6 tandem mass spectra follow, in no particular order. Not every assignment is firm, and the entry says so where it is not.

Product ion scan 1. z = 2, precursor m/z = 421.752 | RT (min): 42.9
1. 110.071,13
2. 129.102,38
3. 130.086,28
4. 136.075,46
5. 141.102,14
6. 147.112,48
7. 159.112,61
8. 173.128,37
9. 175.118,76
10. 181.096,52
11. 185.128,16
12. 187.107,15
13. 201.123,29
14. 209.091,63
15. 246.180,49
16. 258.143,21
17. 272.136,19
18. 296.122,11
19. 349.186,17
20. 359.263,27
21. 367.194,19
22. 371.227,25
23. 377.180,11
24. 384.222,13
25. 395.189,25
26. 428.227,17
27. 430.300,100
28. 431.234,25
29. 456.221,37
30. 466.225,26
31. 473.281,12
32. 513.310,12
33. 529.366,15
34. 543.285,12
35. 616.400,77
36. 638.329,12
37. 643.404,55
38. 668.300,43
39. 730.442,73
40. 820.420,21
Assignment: EPSVALVK - 99%
Modifications: none | Calculated mass: 841.4909 Da | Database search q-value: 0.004 | Protein: KfrA N-terminal DNA-binding domain-containing protein (VC_0882, Q9KTM0) | Location: 23-30
Fragment annotation: 147.112 y1+; 246.180 y2+; 359.263 y3+; 430.300 y4+; 529.366 y5+; 616.400 y6+; 129.102 y1-H2O+; 130.086 y1-NH3+; 209.091 b2-H2O+; 296.122 b3-H2O+; 395.189 b4-H2O+; 466.225 b5-H2O+; 258.143 SVA internal; 371.227 SVAL internal

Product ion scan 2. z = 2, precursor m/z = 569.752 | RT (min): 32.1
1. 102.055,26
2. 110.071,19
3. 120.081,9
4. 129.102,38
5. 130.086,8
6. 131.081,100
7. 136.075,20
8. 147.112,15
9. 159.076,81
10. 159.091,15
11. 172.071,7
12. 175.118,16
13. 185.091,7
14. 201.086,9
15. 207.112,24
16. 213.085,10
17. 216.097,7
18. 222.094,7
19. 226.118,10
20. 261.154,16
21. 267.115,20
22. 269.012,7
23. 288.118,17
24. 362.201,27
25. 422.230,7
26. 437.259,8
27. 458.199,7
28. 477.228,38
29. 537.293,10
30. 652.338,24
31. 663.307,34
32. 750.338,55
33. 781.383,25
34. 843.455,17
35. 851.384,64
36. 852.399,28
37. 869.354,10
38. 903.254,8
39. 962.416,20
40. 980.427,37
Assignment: unassigned

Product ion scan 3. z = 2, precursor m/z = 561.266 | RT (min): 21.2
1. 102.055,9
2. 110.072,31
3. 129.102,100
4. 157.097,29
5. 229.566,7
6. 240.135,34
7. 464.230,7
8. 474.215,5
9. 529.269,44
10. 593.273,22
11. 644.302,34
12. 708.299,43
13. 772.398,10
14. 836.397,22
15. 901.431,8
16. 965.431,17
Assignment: GVEKDEAM[Oxidation]AR - 99%
Modifications: oxidation on M8 | Calculated mass: 1120.5183 Da | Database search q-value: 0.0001 | Protein: ATP-dependent RNA helicase DeaD (deaD, Q9KLE2) | Location: 249-258
Fragment annotation: 464.230 y4+; 593.273 y5+; 708.299 y6+; 836.397 y7+; 965.431 y8+; 157.097 b2+; 529.269 b5+; 474.215 b9++; 644.302 y6-CH4SO+; 772.398 y7-CH4SO+; 129.102 a2+; 102.055 immonium E

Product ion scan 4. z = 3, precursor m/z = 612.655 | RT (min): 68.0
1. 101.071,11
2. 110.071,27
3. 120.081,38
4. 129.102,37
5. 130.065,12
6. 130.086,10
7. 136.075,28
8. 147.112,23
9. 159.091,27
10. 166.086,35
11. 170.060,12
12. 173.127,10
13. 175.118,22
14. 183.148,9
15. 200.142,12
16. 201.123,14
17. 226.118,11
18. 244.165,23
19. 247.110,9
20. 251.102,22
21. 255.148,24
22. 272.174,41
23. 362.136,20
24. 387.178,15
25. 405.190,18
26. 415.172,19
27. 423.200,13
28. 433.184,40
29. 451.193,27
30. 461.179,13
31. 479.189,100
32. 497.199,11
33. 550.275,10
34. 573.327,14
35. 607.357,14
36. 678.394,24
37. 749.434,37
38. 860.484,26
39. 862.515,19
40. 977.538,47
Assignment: WLAENPQHPAAIYTPK - 60%
Fragment annotation: 147.112 y1+; 244.165 y2+; 860.484 y8+; 129.102 y1-H2O+; 130.086 y1-NH3+; 272.174 a2+; 101.071 immonium Q; 110.071 immonium H; 136.075 immonium Y; 159.091 immonium W

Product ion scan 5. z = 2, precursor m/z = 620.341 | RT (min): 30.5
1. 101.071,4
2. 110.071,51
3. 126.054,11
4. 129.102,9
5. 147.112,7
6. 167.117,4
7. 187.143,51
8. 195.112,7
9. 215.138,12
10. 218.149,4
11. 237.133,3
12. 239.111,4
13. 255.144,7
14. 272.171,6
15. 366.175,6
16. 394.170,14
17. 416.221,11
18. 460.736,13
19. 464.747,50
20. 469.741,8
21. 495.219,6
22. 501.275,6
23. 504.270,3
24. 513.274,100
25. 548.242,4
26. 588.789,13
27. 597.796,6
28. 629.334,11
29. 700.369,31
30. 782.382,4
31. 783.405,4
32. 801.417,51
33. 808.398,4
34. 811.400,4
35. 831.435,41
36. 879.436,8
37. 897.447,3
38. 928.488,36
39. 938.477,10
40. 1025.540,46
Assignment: no peptide assigned

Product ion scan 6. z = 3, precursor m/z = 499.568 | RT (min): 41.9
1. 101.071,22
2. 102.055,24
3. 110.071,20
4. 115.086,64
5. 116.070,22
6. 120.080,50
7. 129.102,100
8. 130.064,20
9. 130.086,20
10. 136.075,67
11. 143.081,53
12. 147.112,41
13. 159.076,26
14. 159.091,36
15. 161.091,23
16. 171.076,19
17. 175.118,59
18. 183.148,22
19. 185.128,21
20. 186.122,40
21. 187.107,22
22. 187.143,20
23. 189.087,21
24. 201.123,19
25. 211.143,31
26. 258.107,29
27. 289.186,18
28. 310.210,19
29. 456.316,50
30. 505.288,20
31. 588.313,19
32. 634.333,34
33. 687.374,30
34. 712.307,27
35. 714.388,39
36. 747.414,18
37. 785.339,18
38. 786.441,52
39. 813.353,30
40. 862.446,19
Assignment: none found

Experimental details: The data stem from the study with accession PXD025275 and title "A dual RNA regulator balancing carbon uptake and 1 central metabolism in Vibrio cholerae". This one is from Vibrio cholerae O1 biovar El Tor str. N16961. Experimental condition: material: cell lysate immunoprecipitate; genotype: wild type with SPA-tagged vcdP over-expression plasmid; treatment: anti-FLAG pull-down; medium: LB; time: mid-log phase. Protease used: trypsin. Run on Q Exactive Plus, fragmented with HCD.